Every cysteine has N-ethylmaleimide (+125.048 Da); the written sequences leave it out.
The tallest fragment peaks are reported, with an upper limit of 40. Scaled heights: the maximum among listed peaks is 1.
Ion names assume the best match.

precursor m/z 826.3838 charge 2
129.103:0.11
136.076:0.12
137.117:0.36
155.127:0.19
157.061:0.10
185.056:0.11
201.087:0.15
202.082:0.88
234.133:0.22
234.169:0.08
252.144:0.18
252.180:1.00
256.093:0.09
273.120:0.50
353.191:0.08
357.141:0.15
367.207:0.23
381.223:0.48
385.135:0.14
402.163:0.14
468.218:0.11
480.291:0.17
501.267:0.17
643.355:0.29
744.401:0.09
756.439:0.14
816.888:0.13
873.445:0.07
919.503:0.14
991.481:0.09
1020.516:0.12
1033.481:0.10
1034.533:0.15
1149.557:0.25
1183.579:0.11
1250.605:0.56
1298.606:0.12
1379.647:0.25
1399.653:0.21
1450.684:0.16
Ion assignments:
ion	m/z
y1	155.127
y2	252.180
y3	367.207
y4	480.291
y5	643.355
y6	756.439
y7	919.503
y8	1034.533
y9	1149.557
y10	1250.605
y11	1379.647
y12	1450.684
b2	202.082
b3	273.120
b4	402.163
y1-H2O	137.117
y2-H2O	234.169
b2-NH3	185.056
b3-NH3	256.093
b4-NH3	385.135
internal AE	201.087
immonium Y	136.076
Assignment: SNAETDDYLYLDPK(+8)
Confidence in the match: 99%
Chemical formula: C66[13C]6H106N14[15N]2O28 | Calculated mass: 1650.7504 Da | Explained intensity: 70% | Bond coverage: 12 of 13 | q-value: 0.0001 | Species: Drosophila melanogaster

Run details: Species of origin: Drosophila melanogaster. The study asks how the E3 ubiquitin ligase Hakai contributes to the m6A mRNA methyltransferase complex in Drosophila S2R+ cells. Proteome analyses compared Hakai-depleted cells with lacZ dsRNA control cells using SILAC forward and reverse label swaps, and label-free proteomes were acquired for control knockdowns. Conditions of this sample: strain: S2R+; material: cells; silac mix: Hakai knockdown (heavy) vs lacZ control knockdown (light), forward. The sample was digested using trypsin. Setup: Q Exactive Plus, HCD.